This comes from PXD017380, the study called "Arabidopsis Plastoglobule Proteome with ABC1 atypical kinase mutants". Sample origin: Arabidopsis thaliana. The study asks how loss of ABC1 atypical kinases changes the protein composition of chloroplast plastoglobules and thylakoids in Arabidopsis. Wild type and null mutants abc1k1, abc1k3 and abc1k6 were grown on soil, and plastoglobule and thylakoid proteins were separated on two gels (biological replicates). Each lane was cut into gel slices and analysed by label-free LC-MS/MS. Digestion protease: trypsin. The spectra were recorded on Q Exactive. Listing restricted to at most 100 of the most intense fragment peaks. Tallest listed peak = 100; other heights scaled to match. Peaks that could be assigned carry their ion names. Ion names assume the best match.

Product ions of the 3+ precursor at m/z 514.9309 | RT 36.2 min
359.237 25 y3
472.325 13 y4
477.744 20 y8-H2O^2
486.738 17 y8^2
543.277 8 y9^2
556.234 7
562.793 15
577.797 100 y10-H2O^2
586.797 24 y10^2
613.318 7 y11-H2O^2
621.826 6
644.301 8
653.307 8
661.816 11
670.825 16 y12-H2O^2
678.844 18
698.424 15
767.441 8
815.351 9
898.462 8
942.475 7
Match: AIDASIYSPELIAR plus an aluminium ion in place of three protons (+23.958 Da), site not determined (40%); else something unlisted (60%)
Neutral mass: 1541.771 Da